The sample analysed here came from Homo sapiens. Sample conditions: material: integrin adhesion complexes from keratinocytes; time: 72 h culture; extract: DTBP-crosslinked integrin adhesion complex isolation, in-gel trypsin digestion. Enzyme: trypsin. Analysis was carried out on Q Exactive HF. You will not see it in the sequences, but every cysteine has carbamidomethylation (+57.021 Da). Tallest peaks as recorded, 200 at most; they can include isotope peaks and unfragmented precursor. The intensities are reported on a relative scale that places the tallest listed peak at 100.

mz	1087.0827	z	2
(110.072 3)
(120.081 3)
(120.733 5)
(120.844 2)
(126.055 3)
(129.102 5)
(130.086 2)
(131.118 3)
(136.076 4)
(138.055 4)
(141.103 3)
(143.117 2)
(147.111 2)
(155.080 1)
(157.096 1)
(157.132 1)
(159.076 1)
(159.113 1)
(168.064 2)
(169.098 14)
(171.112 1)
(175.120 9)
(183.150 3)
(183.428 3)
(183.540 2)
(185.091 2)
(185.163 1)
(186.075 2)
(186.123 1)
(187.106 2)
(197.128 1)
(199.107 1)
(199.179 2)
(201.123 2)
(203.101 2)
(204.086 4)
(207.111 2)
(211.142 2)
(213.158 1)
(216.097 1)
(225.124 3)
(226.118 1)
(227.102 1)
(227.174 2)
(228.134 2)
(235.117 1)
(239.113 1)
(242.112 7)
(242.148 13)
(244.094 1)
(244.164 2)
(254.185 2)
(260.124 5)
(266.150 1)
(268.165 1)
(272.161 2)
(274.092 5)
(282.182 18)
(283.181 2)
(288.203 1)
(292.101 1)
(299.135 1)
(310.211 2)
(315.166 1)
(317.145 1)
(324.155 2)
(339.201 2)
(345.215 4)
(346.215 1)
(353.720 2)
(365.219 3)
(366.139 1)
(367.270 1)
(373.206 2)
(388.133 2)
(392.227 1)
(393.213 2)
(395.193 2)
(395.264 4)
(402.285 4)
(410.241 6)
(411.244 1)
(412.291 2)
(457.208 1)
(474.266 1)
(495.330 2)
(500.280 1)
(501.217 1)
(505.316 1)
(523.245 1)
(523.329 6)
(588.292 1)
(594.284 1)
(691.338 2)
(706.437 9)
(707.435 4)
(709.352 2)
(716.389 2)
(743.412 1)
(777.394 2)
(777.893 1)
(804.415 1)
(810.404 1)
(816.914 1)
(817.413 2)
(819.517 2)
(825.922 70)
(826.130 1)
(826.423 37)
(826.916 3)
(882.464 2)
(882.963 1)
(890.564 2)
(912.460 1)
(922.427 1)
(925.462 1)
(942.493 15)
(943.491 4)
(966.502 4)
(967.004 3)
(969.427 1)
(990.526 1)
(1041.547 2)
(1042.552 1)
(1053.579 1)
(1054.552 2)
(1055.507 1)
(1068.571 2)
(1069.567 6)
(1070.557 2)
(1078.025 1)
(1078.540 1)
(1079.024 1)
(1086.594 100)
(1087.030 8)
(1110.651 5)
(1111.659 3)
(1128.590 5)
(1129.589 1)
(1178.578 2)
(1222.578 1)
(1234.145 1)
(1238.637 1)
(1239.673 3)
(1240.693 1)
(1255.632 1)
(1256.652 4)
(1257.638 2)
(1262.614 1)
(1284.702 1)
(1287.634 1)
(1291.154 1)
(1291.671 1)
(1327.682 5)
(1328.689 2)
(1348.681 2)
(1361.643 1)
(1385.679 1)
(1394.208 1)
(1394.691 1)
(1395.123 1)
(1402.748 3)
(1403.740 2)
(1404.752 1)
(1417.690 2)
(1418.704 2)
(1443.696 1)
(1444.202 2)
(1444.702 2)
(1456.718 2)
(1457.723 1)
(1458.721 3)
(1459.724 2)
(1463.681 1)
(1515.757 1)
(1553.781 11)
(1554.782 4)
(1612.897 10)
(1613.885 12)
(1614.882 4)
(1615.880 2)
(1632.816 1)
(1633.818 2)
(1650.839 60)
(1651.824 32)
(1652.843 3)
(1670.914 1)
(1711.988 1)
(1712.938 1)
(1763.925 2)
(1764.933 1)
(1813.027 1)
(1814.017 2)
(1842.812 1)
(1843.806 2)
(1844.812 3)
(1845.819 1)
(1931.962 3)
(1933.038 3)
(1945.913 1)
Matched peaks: y1 +R = 175.12, y4 +EVA = 474.27, y6 +LE = 716.39, y8 +PE = 942.49, y9 +V = 1041.55, y10 +S = 1128.59, y11 +Q = 1256.65, y12 +A = 1327.68, y13 +E = 1456.72, y14 +P = 1553.78, y14(2+) = 777.39, y15 +P = 1650.84, y15(2+) = 825.92, y16 +L = 1763.93, y16(2+) = 882.46, y18(2+) +PA = 966.50, b2 +LQ = 242.15, b3 +P = 339.20, b4 +A = 410.24, b5 +L = 523.33, y8-NH3 = 925.46, y11-H2O = 1238.64, y15-H2O = 1632.82, y15-NH3 = 1633.82, y15-H2O(2+) = 816.91, y15-NH3(2+) = 817.41, b2-NH3 = 225.12, b4-H2O = 392.23, b4-NH3 = 393.21, b5-H2O = 505.32, a5 = 495.33, internal-PA-CO = 141.10, internal-VA-CO = 143.12, internal-SV-CO = 159.11, internal-PA = 169.10, internal-VA = 171.11, internal-LP-CO = 183.15, internal-SV = 187.11, internal-VP = 197.13, internal-PE-CO = 199.11, internal-LP = 211.14, internal-QS = 216.10, internal-QP = 226.12, internal-PE = 227.10, internal-PAL = 282.18, internal-QSV = 315.17, internal-PPE = 324.16, internal-PPEA = 395.19, internal-ELEE = 501.22, b4 isotope = 411.24, y14(2+) isotope = 777.89, y15(2+) isotope = 826.42, y16(2+) isotope = 882.96, y8 isotope = 943.49, y18(2+) isotope = 967.00, y9 isotope = 1042.55, y10 isotope = 1129.59, y12 isotope = 1328.69, y13 isotope = 1457.72, y14 isotope = 1554.78, y16 isotope = 1764.93
Likeliest peptide: LQPALPPEAQSVPELEEVAR 99%
Mods: none
Error: +3.8 ppm
Share of listed intensity explained: 45%
Organism: Homo sapiens
Neutral mass: 2172.151 Da